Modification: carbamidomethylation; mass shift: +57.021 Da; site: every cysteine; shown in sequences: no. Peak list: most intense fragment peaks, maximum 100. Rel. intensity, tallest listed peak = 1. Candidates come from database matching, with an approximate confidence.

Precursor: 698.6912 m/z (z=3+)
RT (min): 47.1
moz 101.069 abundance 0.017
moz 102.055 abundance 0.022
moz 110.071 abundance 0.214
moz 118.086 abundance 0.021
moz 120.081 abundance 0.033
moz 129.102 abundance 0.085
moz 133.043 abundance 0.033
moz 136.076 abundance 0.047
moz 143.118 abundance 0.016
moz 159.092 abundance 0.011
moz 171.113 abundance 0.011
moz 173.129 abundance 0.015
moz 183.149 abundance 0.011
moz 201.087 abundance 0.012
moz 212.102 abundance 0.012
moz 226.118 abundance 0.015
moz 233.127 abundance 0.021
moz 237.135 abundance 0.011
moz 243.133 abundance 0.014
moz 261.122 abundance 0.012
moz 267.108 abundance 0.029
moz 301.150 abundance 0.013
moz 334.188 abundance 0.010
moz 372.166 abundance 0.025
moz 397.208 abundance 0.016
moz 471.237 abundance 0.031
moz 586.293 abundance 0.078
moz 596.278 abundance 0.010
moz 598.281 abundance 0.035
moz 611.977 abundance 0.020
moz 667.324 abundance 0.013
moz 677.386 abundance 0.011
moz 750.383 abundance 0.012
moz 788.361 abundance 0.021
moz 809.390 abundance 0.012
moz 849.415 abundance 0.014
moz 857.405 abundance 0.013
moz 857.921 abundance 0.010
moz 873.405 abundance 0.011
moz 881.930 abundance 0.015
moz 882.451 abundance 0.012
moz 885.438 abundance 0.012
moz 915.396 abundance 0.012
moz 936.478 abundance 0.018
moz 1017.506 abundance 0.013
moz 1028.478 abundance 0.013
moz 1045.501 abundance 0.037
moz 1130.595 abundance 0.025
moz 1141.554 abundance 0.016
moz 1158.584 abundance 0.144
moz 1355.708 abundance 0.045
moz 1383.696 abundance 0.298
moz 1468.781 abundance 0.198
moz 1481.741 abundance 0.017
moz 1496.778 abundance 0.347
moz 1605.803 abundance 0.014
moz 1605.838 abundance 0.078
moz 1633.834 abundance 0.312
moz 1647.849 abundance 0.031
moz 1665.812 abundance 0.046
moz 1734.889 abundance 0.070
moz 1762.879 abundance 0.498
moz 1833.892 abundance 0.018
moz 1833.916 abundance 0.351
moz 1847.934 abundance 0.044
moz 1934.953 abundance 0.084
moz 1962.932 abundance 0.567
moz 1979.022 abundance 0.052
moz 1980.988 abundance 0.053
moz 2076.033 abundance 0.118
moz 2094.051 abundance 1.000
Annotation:
598.281 → y(5)
936.478 → y(8)
1979.022 → y(18)
788.361 → b(7)
1045.501 → b(10)
1158.584 → b(11)
1383.696 → b(13)
1496.778 → b(14)
1633.834 → b(15)
1762.879 → b(16)
1833.916 → b(17)
243.133 → y(2)-H2O
915.396 → b(9)-NH3
1028.478 → b(10)-NH3
1141.554 → b(11)-NH3
1017.506 → a(10)
1130.595 → a(11)
1468.781 → a(14)
1605.838 → a(15)
1734.889 → a(16)
2094.051 → prec
143.118 → int GL-CO
171.113 → int GL
201.087 → int EA
226.118 → int PQ
267.108 → int HE
102.055 → imm E
110.071 → imm H
Call: DRSASRDSGLLPQIHEAEI - 99%
Modified residues: none | Monoisotopic mass: 2093.0501 Da | Share of listed intensity explained: 69% | Cleavages seen: 9 of 18 | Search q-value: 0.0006 | Taxon: Mus musculus | Order not shown by the fragments: R2-D7, S8-L10, P12-Q13, E18-I19

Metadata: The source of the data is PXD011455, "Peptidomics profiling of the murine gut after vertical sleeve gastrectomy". The sample was sourced from Mus musculus. Sample conditions: extract: 80% acetonitrile supernatant, HLB solid phase extraction, reduced and alkylated peptides. Enzyme field: none; sample not digested. Acquired on Q Exactive.